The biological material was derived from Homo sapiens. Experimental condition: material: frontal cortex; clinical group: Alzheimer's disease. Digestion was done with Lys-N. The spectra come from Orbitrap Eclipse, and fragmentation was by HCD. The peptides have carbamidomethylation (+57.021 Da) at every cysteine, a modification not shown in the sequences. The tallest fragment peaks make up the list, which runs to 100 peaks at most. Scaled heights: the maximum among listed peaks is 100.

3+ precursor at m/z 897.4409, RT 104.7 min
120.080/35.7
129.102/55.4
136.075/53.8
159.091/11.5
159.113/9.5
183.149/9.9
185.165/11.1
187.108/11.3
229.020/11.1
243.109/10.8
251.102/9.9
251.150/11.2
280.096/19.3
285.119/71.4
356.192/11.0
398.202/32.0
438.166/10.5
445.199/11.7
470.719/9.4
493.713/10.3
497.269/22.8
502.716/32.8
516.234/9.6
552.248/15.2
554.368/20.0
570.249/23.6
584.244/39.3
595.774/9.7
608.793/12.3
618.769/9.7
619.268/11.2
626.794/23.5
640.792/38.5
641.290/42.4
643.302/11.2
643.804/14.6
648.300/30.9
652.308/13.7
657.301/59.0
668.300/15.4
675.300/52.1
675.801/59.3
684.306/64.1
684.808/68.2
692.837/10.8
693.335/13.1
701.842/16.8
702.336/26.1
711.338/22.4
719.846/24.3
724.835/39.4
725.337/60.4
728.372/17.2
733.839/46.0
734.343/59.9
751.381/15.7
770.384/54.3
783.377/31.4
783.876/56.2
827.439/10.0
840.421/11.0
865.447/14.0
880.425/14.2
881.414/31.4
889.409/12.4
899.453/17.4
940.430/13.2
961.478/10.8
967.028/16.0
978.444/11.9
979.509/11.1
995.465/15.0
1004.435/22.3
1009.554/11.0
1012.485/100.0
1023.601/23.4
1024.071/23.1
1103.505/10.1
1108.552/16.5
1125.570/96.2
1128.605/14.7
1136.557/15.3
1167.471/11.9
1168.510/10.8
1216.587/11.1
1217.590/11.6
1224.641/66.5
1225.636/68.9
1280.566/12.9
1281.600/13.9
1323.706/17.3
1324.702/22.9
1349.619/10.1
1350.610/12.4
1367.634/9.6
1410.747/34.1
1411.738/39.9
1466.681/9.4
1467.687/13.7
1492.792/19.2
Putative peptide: KRM(ox)PCAEDYLSVVLNQLCVLHE - 99%
Elemental formula: C115H188N32O36S3
Precursor error: -0.6 ppm
Cleavages seen: 14 of 21
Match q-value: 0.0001
From protein: Albumin (ALB, P02768)
Protein positions: 468-489
Organism: Homo sapiens
Observed mass: 2689.301 Da
Stretches of unproven order: R2-E7, N15-Q16, H21-E22
Fragment matches: 1012.49 y8 | 1125.57 y9 | 285.12 y2 | 1225.64 y10 isotope | 684.81 b11++ isotope | 1224.64 y10 | 684.31 b11++ | 725.34 b12-NH3++ | 734.34 b12++ isotope | 675.80 b11-NH3++ | 657.30 y5 | 783.88 b13++ isotope | 770.38 y6 | 136.08 immonium Y | 675.30 b11-H2O++ | 733.84 b12++ | 641.29 b10++ isotope | 1411.74 y12 isotope | 724.84 b12-H2O++ | 584.24 b9++ | 640.79 b10++ | 1410.75 y12 | 502.72 b8++ | 398.20 y3 | 783.38 b13++ | 881.41 y7-NH3 | 1324.70 y11 isotope | 497.27 y4 | 1004.44 b8 | 1323.71 y11 | 1108.55 y9-NH3 | 995.47 y8-NH3 | 880.43 y7-H2O | 1281.60 y21++ | 1467.69 b12 isotope | 940.43 b8-CH4SO | 1280.57 b10 | 889.41 b7 | 1167.47 b9 | 445.20 b7++ | 187.11 int(SV) | 251.15 int(LH) | 356.19 int(LNQ) | 243.11 int(NQ) | 493.71 b8-H2O++ | 1349.62 b11-H2O | 159.11 int(SV-CO) | 1466.68 b12